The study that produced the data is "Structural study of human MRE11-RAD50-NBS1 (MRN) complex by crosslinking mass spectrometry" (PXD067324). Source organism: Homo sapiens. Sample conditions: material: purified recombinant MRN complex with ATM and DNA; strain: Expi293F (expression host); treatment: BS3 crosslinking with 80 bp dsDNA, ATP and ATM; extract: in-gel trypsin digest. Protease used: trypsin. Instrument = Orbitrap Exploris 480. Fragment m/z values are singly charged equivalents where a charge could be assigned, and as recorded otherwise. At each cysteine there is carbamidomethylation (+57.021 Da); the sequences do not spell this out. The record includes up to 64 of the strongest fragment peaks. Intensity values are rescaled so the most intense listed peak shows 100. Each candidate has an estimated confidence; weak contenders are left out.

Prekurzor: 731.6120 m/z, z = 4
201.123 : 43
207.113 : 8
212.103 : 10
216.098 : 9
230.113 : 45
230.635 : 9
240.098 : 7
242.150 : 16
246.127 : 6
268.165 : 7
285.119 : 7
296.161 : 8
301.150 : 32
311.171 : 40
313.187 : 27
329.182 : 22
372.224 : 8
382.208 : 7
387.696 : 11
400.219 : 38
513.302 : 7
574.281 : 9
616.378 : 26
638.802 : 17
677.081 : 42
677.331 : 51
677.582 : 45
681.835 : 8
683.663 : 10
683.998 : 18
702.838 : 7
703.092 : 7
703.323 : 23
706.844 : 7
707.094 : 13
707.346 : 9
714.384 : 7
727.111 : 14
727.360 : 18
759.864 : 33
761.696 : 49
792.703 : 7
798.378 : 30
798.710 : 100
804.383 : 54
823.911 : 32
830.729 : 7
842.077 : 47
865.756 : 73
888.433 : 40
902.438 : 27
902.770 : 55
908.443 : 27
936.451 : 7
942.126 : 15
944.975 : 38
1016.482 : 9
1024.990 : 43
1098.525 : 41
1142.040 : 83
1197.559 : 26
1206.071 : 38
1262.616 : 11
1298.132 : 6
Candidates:
#1 VTQAIQSFCLEKIEEMLENAERER | 99%
Modifications: only the fixed ones
Monoisotopic mass: 2922.4215 Da
Cleavages seen: 17 of 23
Protein's organism: Homo sapiens
Measured neutral mass: 2922.419 Da
Assigned peaks: 230.635 [y3 2+], 387.696 [y6 2+], 574.281 [y9 2+], 638.802 [y10 2+], 703.323 [y11 2+], 759.864 [y12 2+], 823.911 [y13 2+], 888.433 [y14 2+], 944.975 [y15 2+], 1024.990 [y16 2+], 683.663 [y16 3+], 1098.525 [y17 2+], 1142.040 [y18 2+], 761.696 [y18 3+], 1206.071 [y19 2+], 804.383 [y19 3+], 1262.616 [y20 2+], 842.077 [y20 3+], 1298.132 [y21 2+], 865.756 [y21 3+], 908.443 [y22 3+], 942.126 [y23 3+], 706.844 [y23 4+], 201.123 [b2], 329.182 [b3], 400.219 [b4], 513.302 [b5], 1016.482 [y16-NH3 2+], 1197.559 [y19-NH3 2+], 311.171 [b3-H2O], 382.208 [b4-H2O], 372.224 [a4], 727.111 [prec-H2O 4+], 727.360 [prec-NH3 4+], 212.103 [int TQ-H2O], 216.098 [int QS], 230.113 [int TQ], 242.150 [int IQ], 301.150 [int TQA], 313.187 [int QAI], 683.998 [y16 3+ 13C], 707.094 [y23 4+ 13C], 707.346 [y23 4+ 13C2]